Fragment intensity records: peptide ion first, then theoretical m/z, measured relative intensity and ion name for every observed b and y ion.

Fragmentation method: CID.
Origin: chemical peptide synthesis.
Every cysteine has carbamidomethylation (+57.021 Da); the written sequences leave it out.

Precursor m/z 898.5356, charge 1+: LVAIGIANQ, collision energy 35
261.119[20] [y2]
284.197[20] [b3]
332.156[40] [y3]
397.281[40] [b4]
445.241[90] [y4]
454.302[260] [b5]
502.262[390] [y5]
567.386[699] [b6]
615.346[819] [y6]
638.424[709] [b7]
686.383[999] [y7]
752.466[689] [b8]

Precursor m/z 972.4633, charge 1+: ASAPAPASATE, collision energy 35
327.166[10] [b4]
398.203[30] [b5]
495.256[60] [b6]
566.293[60] [b7]
575.267[949] [y6]
653.325[70] [b8]
724.362[280] [b9]
743.357[999] [y8]
814.394[490] [y9]
825.410[509] [b10]

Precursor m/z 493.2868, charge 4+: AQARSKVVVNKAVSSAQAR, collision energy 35
175.119[30] [y1]
187.611[10] [y3++]
200.103[50] [b2]
223.130[10] [y4++]
246.156[30] [y2]
257.640[20] [b5++]
310.162[20] [y6++]
313.863[20] [b9+++]
321.688[50] [b6++]
344.525[20] [y10+++]
359.696[20] [y7++]
371.222[220] [b7++]
374.215[90] [y3]
377.547[20] [y11+++]
394.575[20] [b11+++]
395.214[20] [y8++]
410.570[30] [y12+++]
418.254[140] [b12+++]
420.756[120] [b8++]
427.241[70] [b4]
443.593[120] [y13+++]
445.252[170] [y4]
451.277[220] [b13+++]
459.262[70] [y9++]
470.290[80] [b9++]
480.288[90] [b14+++]
486.291[20] [y14+++]
509.298[30] [b15+++]
514.273[30] [b5]
515.302[20] [y15+++]
516.283[80] [y10++]
527.312[70] [b10++]
532.284[190] [y5]
532.978[80] [b16+++]
565.817[280] [y11++]
575.664[40] [b17+++]
591.359[999] [b11++]
599.343[60] [b18+++]
615.352[599] [y12++]
619.316[390] [y6]
626.878[90] [b12++]
633.701[50] [y18+++]
642.368[260] [b6]
664.886[120] [y13++]
676.412[90] [b13++]
718.384[160] [y7]
719.928[70] [b14++]
741.437[50] [b7]
789.421[100] [y8]
798.963[10] [b16++]
840.505[10] [b8]

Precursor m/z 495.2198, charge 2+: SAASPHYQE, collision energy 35
148.060[70] [y1]
159.076[330] [b2]
230.114[250] [b3]
276.119[20] [y2]
317.146[230] [b4]
380.667[20] [y6++]
414.198[20] [b5]
416.185[959] [y7++]
421.693[120] [b8++]
439.182[40] [y3]
451.704[60] [y8++]
551.257[40] [b6]
576.241[50] [y4]
673.294[619] [y5]
714.321[30] [b7]
760.326[729] [y6]
831.363[999] [y7]
842.379[340] [b8]

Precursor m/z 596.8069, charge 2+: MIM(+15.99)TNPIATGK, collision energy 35
204.134[70] [y2]
245.132[170] [b2]
305.182[160] [y3]
376.219[190] [y4]
392.167[280] [b3]
474.745[609] [y9++]
489.303[30] [y5]
493.215[80] [b4]
531.287[300] [y10++]
586.356[709] [y6]
607.258[150] [b5]
700.399[260] [y7]
704.311[20] [b6]
801.446[739] [y8]
817.395[90] [b7]
888.432[120] [b8]
948.482[999] [y9]
989.479[90] [b9]
1046.501[20] [b10]
1061.566[30] [y10]

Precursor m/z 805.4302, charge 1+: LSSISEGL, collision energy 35
288.155[82] [b3]
318.166[82] [y3]
401.239[213] [b4]
405.198[606] [y4]
488.271[246] [b5]
518.282[360] [y5]
605.314[590] [y6]
617.314[999] [b6]
674.336[753] [b7]
692.346[180] [y7]

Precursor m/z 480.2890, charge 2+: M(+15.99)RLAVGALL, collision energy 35
245.186[130] [y2]
358.200[190] [b7++]
373.245[40] [y4]
414.742[999] [b8++]
472.313[20] [y5]
488.265[40] [b4]
587.333[100] [b5]
644.355[20] [b6]
715.392[420] [b7]
828.476[120] [b8]

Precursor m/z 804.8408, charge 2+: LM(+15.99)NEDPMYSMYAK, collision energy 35
261.127[70] [b2]
375.170[40] [b3]
381.213[70] [y3]
504.212[150] [b4]
512.254[60] [y4]
599.286[290] [y5]
619.239[360] [b5]
674.781[20] [y11++]
716.292[20] [b6]
748.299[140] [y12++]
762.349[130] [y6]
847.332[60] [b7]
893.390[30] [y7]
990.442[999] [y8]
1010.396[170] [b8]
1097.428[40] [b9]
1105.469[500] [y9]
1228.468[50] [b10]
1234.512[110] [y10]
1348.555[549] [y11]
1391.532[50] [b11]
1462.569[40] [b12]

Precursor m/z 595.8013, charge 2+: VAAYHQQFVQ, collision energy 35
246.145[120] [y2]
393.213[90] [y3]
473.233[180] [b8++]
510.749[70] [y8++]
521.272[20] [y4]
522.767[150] [b9++]
542.272[30] [b5]
546.267[20] [y9++]
649.330[20] [y5]
670.331[30] [b6]
786.389[40] [y6]
798.389[210] [b7]
945.458[360] [b8]
949.453[30] [y7]
1020.490[60] [y8]
1044.526[999] [b9]

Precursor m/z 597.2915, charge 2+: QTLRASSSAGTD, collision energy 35
230.114[80] [b2]
235.092[120] [y2]
292.114[240] [y3]
363.151[80] [y4]
450.183[200] [y5]
451.738[80] [b9++]
480.249[160] [b10++]
482.738[80] [y10++]
499.299[280] [b4]
530.773[999] [b11++]
533.262[320] [y11++]
537.215[240] [y6]
570.336[360] [b5]
624.247[80] [y7]
657.368[200] [b6]
695.284[80] [y8]
744.400[160] [b7]
831.432[160] [b8]
851.385[80] [y9]
902.469[639] [b9]
959.490[160] [b10]
964.469[80] [y10]

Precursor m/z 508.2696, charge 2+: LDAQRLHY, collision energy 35
182.081[90] [y1]
229.118[80] [b2]
292.661[20] [b5++]
300.155[20] [b3]
319.140[160] [y2]
358.696[10] [y5++]
394.214[769] [y6++]
417.733[999] [b7++]
428.214[30] [b4]
432.224[40] [y3]
451.728[200] [y7++]
584.315[90] [b5]
588.325[90] [y4]
697.399[270] [b6]
716.384[60] [y5]
787.421[140] [y6]
834.458[150] [b7]
902.448[40] [y7]

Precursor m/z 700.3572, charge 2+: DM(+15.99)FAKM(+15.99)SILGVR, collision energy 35
263.070[83] [b2]
322.708[28] [y6++]
331.209[194] [y3]
410.138[194] [b3]
444.293[139] [y4]
460.273[83] [y8++]
481.175[139] [b4]
495.792[111] [y9++]
535.256[111] [b9++]
557.377[83] [y5]
563.767[55] [b10++]
569.326[500] [y10++]
609.270[194] [b5]
613.301[111] [b11++]
642.844[999] [y11++]
644.409[333] [y6]
756.305[55] [b6]
791.444[472] [y7]
843.338[28] [b7]
919.539[305] [y8]
956.422[55] [b8]
990.576[222] [y9]
1069.506[83] [b9]
1137.645[166] [y10]
1225.596[139] [b11]

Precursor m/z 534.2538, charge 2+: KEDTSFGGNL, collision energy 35
246.145[154] [y2]
258.145[58] [b2]
303.166[96] [y3]
360.188[423] [y4]
373.172[211] [b3]
383.174[38] [b7++]
411.685[77] [b8++]
468.707[480] [b9++]
474.219[365] [b4]
507.256[615] [y5]
561.251[384] [b5]
594.288[288] [y6]
695.336[135] [y7]
708.320[999] [b6]
765.341[288] [b7]
810.363[77] [y8]
822.363[269] [b8]
936.406[557] [b9]
939.405[58] [y9]

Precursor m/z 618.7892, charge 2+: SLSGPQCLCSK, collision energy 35
201.123[30] [b2]
234.145[30] [y2]
288.155[40] [b3]
394.175[90] [y3]
446.704[130] [y7++]
475.215[110] [y8++]
507.260[40] [y4]
518.731[999] [y9++]
575.273[20] [y10++]
667.290[60] [y5]
730.319[10] [b7]
795.349[10] [y6]
843.403[20] [b8]
892.402[100] [y7]
949.423[170] [y8]
1003.434[20] [b9]
1036.455[140] [y9]
1090.466[20] [b10]